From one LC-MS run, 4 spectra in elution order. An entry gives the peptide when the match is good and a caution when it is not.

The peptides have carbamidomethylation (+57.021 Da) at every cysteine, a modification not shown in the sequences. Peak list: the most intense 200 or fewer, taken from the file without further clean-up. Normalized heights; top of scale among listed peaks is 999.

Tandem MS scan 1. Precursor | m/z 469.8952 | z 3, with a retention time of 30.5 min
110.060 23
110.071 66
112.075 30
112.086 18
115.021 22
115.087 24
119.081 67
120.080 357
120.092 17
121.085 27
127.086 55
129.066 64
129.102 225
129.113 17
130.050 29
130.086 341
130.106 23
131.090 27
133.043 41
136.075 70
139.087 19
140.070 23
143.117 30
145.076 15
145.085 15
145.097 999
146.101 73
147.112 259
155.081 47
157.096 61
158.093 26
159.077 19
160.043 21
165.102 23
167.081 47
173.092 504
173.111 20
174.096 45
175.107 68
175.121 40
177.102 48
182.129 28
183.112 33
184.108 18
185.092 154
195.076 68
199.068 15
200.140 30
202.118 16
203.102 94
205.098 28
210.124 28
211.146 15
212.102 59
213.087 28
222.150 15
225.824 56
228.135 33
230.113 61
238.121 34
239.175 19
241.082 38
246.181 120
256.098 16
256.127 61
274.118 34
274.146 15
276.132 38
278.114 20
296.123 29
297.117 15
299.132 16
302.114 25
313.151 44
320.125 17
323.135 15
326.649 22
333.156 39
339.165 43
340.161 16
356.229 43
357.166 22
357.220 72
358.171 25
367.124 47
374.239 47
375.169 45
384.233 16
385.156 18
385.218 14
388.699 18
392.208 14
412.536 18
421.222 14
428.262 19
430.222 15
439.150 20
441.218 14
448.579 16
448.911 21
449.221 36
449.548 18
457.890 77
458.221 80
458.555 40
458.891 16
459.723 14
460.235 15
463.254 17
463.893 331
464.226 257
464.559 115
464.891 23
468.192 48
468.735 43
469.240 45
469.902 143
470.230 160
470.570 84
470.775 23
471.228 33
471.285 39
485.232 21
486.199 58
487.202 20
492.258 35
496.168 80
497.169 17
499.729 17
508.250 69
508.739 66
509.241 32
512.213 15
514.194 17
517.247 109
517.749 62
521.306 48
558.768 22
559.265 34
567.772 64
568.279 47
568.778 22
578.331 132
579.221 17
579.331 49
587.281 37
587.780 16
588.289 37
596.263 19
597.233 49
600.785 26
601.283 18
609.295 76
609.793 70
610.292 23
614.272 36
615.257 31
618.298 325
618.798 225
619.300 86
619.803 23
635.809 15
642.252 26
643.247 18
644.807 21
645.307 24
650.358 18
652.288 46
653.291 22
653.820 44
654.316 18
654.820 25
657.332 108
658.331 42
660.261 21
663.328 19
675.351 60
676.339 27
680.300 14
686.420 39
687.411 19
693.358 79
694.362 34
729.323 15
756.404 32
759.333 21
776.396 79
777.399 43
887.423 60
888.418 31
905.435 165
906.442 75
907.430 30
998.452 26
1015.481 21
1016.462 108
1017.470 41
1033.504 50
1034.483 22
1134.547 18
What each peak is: 120.080 (imm(F)), 121.085 (imm(F) isotope), 129.102 (y1-H2O), 130.086 (y1-NH3), 131.090 (y1-NH3 isotope), 145.097 (a2), 146.101 (a2 isotope), 147.112 (y1), 155.081 (b2-H2O), 173.092 (b2), 174.096 (b2 isotope), 175.107 (internal TT-CO), 177.102 (internal GF-CO), 185.092 (internal ET(-18.01)-CO), 195.076 (internal ET(-18.01)-H2O), 200.140 (internal QV-CO), 202.118 (internal TQ-CO), 203.102 (internal TT), 205.098 (internal GF), 212.102 (internal TQ-H2O), 213.087 (internal ET(-18.01)), 228.135 (internal QV), 230.113 (internal TQ), 246.181 (y2), 256.127 (b3-H2O), 276.132 (internal FQ), 320.125 (internal DGF), 333.156 (internal GFQ), 356.229 (y3-H2O), 357.220 (y3-NH3), 374.239 (y3), 388.699 (y7++), 412.536 (y11+++), 463.893 (prec-H2O+++), 464.226 (prec-H2O+++ isotope), 464.559 (prec-H2O+++ 2nd isotope), 464.891 (prec-H2O+++ 3rd isotope), 485.232 (b5-H2O), 508.250 (y9-H2O++), 508.739 (y9-NH3++), 509.241 (y9-NH3++ isotope), 517.247 (y9++), 517.749 (y9++ isotope), 521.306 (y4), 558.768 (y10-H2O++), 559.265 (y10-NH3++), 567.772 (y10++), 568.279 (y10++ isotope), 568.778 (y10++ 2nd isotope), 578.331 (y5), 579.331 (y5 isotope), 609.295 (y11-H2O++), 609.793 (y11-H2O++ isotope), 610.292 (y11-H2O++ 2nd isotope), 614.272 (b6-H2O), 615.257 (b6-NH3), 618.298 (y11++), 618.798 (y11++ isotope), 619.300 (y11++ 2nd isotope), 619.803 (y11++ 3rd isotope), 644.807 (y12-H2O++), 645.307 (y12-NH3++), 653.820 (y12++), 654.316 (y12++ isotope), 654.820 (y12++ 2nd isotope), 675.351 (y6-H2O), 676.339 (y6-NH3), 693.358 (y6), 694.362 (y6 isotope), 776.396 (y7), 777.399 (y7 isotope), 887.423 (y8-H2O), 905.435 (y8), 906.442 (y8 isotope), 1015.481 (y9-H2O), 1016.462 (y9-NH3), 1017.470 (y9-NH3 isotope), 1033.504 (y9), 1134.547 (y10)
Proposed sequence: TATTQET(-18.01)DGFQVK
Confidence in the match: about even
Runners-up: TATTQETD(-18.01)GFQVK [less likely]
Taxon: Homo sapiens
Measured neutral mass: 1406.664 Da

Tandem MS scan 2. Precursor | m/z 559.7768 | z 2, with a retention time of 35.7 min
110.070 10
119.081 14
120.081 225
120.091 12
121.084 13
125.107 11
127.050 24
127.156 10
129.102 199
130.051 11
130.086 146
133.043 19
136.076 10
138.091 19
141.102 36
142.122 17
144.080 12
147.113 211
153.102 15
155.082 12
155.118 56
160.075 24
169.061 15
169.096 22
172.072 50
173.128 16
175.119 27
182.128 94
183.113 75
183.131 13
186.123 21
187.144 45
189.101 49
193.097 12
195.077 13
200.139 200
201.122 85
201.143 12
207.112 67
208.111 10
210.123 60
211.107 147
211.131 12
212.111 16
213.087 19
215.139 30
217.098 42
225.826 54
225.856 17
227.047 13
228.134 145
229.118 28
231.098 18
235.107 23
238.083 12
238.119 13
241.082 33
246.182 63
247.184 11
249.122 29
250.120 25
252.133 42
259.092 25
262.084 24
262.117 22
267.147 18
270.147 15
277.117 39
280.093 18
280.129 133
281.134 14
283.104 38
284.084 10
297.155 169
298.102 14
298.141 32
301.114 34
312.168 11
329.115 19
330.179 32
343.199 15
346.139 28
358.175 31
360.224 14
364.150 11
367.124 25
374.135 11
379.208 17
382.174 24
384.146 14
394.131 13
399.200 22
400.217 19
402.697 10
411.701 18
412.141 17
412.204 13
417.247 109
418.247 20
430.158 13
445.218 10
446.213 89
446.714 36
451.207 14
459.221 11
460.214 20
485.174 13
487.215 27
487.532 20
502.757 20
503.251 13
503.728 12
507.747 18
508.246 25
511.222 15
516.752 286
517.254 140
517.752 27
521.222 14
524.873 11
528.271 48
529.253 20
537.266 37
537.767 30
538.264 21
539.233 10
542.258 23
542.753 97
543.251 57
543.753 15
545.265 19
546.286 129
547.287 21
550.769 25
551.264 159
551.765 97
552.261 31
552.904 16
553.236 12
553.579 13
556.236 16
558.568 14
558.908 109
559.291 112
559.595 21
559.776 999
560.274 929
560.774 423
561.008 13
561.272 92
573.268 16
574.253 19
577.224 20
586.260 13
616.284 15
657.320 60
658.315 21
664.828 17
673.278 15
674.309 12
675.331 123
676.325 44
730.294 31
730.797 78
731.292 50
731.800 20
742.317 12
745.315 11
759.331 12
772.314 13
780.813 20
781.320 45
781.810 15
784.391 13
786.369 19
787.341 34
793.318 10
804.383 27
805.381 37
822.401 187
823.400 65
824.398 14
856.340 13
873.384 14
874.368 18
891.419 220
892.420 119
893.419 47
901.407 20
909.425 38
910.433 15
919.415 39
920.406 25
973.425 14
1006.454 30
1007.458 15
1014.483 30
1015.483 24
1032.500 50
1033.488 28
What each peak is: 120.081 (imm(F)), 121.084 (imm(F) isotope), 129.102 (y1-H2O), 130.086 (y1-NH3), 147.113 (y1), 155.118 (internal LS(-18.01)-CO), 172.072 (internal GN), 183.113 (internal LS(-18.01)), 189.101 (internal S(-18.01)F-CO), 200.139 (a2), 201.143 (a2 isotope), 210.123 (b2-H2O), 211.107 (b2-NH3), 212.111 (b2-NH3 isotope), 217.098 (internal S(-18.01)F), 228.134 (b2), 231.098 (internal EE-CO), 241.082 (internal EE-H2O), 246.182 (y2), 247.184 (y2 isotope), 249.122 (internal FE-CO), 259.092 (internal EE), 277.117 (internal FE), 280.129 (b3-NH3), 281.134 (b3-NH3 isotope), 283.104 (internal EGN-H2O), 297.155 (b3), 301.114 (internal EGN), 312.168 (internal LS(-18.01)F-H2O), 330.179 (internal LS(-18.01)F), 343.199 (y3-NH3), 346.139 (internal S(-18.01)FE), 360.224 (y3), 400.217 (y4-NH3), 402.697 (y7-H2O++), 411.701 (y7++), 412.204 (y7++ isotope), 417.247 (y4), 418.247 (y4 isotope), 430.158 (internal EEGN), 446.213 (y8++), 446.714 (y8++ isotope), 459.221 (internal LS(-18.01)FE), 502.757 (y9++), 528.271 (y5-H2O), 546.286 (y5), 547.287 (y5 isotope), 550.769 (prec-H2O++), 551.264 (prec-NH3++), 551.765 (prec-NH3++ isotope), 556.236 (b5-NH3), 559.776 (prec++), 560.274 (prec++ isotope), 560.774 (prec++ 2nd isotope), 561.272 (prec++ 3rd isotope), 573.268 (b5), 657.320 (y6-H2O), 675.331 (y6), 759.331 (b7), 804.383 (y7-H2O), 805.381 (y7-NH3), 822.401 (y7), 823.400 (y7 isotope), 824.398 (y7 2nd isotope), 856.340 (b8-NH3), 873.384 (b8), 891.419 (y8), 892.420 (y8 isotope), 893.419 (y8 2nd isotope)
Proposed sequence: NLS(-18.01)FEEGNVK
Confidence in the match: highly likely
Error: -1.2 ppm
Bond coverage: 9 of 9
Taxon: Homo sapiens
Measured neutral mass: 1117.539 Da

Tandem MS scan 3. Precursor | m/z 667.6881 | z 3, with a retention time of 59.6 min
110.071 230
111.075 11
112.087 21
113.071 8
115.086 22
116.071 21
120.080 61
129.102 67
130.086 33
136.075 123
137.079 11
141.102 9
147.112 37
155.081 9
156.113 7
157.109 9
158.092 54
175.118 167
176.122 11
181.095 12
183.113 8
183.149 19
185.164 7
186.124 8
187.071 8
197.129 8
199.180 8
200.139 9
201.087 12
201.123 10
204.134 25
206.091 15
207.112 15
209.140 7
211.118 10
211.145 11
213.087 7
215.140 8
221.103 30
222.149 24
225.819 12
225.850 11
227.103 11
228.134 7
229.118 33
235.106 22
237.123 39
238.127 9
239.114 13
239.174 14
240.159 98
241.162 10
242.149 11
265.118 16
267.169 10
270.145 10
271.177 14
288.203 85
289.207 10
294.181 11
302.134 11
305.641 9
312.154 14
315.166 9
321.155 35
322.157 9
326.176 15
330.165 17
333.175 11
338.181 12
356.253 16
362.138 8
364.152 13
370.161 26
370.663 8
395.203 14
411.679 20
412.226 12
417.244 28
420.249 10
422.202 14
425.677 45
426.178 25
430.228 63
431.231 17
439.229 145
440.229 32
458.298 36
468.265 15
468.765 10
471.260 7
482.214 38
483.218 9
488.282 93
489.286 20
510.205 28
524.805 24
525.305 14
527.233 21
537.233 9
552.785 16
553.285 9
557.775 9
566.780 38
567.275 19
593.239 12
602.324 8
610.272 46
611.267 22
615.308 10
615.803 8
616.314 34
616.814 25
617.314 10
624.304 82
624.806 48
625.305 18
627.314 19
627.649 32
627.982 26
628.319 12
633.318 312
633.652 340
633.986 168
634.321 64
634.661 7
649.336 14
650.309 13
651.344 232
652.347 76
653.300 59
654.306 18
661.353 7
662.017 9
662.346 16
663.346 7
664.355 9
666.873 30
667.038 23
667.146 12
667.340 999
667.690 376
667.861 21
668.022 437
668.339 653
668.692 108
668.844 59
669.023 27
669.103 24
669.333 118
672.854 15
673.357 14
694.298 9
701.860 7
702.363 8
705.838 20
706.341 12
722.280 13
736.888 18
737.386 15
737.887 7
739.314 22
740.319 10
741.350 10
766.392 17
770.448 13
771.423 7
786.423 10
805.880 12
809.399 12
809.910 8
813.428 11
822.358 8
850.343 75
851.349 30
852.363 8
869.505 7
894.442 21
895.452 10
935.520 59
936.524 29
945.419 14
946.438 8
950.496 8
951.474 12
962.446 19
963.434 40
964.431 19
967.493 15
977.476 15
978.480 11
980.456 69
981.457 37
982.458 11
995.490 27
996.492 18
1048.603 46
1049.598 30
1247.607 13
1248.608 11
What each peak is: 110.071 (imm(H)), 111.075 (imm(H) isotope), 112.087 (imm(R-NH3)), 120.080 (imm(F)), 129.102 (y1-H2O), 130.086 (y1-NH3), 136.075 (imm(Y)), 137.079 (imm(Y) isotope), 147.112 (y1), 186.124 (y2-H2O), 204.134 (y2), 211.118 (b2-NH3), 315.166 (y3-H2O), 333.175 (y3), 338.181 (internal THV), 430.228 (y4), 431.231 (y4 isotope), 557.775 (b9-H2O++), 566.780 (b9++), 616.314 (b10++), 616.814 (b10++ isotope), 617.314 (b10++ 2nd isotope), 625.305 (a5), 653.300 (b5), 654.306 (b5 isotope), 662.017 (prec-NH3+++), 662.346 (prec-NH3+++ isotope), 667.690 (prec+++), 668.022 (prec+++ isotope), 672.854 (b11++), 673.357 (b11++ isotope), 736.888 (b12++), 737.386 (b12++ isotope), 737.887 (b12++ 2nd isotope), 766.392 (b6), 770.448 (y7), 786.423 (b13++), 869.505 (y8), 894.442 (b7), 895.452 (b7 isotope), 967.493 (a8), 977.476 (b8-H2O), 978.480 (b8-H2O isotope), 995.490 (b8), 996.492 (b8 isotope)
Proposed sequence: RAYFDLQTHVIQVPQ(+0.98)GK
Confidence in the match: almost certain
Error: -2.7 ppm
Bond coverage: 12 of 16
Taxon: Homo sapiens
Measured neutral mass: 2000.042 Da

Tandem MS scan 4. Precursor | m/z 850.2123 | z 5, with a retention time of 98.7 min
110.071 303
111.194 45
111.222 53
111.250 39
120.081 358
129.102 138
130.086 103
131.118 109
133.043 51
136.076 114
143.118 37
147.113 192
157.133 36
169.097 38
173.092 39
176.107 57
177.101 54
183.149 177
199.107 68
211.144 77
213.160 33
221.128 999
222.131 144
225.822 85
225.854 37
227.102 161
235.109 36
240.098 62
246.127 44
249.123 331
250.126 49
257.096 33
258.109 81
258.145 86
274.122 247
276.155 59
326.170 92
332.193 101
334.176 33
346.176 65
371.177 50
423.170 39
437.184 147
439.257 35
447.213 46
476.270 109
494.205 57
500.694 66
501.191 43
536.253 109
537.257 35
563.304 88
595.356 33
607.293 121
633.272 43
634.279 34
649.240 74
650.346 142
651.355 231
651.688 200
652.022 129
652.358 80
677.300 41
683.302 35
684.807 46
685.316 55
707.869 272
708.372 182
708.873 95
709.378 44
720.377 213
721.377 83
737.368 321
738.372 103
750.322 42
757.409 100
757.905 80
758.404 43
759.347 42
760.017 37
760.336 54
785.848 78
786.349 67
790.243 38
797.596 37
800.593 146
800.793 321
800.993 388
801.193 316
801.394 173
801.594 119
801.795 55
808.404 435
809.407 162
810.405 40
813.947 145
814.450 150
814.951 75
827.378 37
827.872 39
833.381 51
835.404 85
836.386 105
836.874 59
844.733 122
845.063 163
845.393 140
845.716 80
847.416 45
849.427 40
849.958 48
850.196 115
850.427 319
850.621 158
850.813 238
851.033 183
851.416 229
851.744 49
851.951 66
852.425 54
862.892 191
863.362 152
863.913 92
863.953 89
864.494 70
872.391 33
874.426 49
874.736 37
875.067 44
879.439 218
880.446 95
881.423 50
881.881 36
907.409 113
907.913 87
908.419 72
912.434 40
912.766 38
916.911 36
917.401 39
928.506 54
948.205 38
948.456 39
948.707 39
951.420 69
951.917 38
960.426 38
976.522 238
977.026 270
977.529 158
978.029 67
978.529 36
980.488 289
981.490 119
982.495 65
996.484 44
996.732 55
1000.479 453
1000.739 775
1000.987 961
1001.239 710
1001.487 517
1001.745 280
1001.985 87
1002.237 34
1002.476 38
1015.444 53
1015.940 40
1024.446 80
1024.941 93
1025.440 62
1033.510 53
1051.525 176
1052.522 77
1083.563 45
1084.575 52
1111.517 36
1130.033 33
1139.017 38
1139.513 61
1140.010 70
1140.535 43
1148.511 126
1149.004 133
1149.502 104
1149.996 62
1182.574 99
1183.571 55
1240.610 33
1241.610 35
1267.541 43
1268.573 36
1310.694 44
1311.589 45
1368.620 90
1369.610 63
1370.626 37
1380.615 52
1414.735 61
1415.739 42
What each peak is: 110.071 (imm(H)), 120.081 (imm(F)), 129.102 (y1-H2O), 130.086 (y1-NH3), 133.043 (imm(C(cam))), 147.113 (y1), 221.128 (a2), 222.131 (a2 isotope), 249.123 (b2), 250.126 (b2 isotope), 258.145 (y2-NH3), 326.170 (internal PEV), 332.193 (y3), 346.176 (b3), 371.177 (internal PLC), 439.257 (internal PEVL), 595.356 (internal PIRLD), 633.272 (internal PLCFD), 634.279 (internal PLCFD isotope), 650.346 (y11-H2O++), 651.355 (y17+++), 651.688 (y17+++ isotope), 652.022 (y17+++ 2nd isotope), 652.358 (y17+++ 3rd isotope), 707.869 (y12++), 708.372 (y12++ isotope), 708.873 (y12++ 2nd isotope), 709.378 (y12++ 3rd isotope), 757.409 (y13++), 757.905 (y13++ isotope), 758.404 (y13++ 2nd isotope), 800.593 (y35^5), 800.793 (y35^5 isotope), 800.993 (y35^5 2nd isotope), 801.193 (y35^5 3rd isotope), 813.947 (y14++), 814.450 (y14++ isotope), 814.951 (y14++ 2nd isotope), 917.401 (y8-H2O), 976.522 (y17++), 977.026 (y17++ isotope), 977.529 (y17++ 2nd isotope), 978.029 (y17++ 3rd isotope), 1148.511 (b20++), 1149.004 (b20++ isotope), 1149.502 (b20++ 2nd isotope), 1149.996 (b20++ 3rd isotope), 1414.735 (y12), 1415.739 (y12 isotope)
Proposed sequence: TFPLCFDDHDPAVIHEN(+0.98)ASQPEVLVPIRLDMEIDGQK
Confidence in the match: about even
Runners-up: TFPLCFDDHDPAVIHENASQ(+0.98)PEVLVPIRLDMEIDGQK [less likely]
Taxon: Homo sapiens
Measured neutral mass: 4246.025 Da

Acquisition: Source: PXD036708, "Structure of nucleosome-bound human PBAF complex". Organism of origin: Homo sapiens. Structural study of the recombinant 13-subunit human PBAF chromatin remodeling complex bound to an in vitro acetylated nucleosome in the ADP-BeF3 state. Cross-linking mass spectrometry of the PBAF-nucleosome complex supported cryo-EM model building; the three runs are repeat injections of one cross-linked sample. Proteolytic enzyme: trypsin. Measured on Q Exactive (HCD).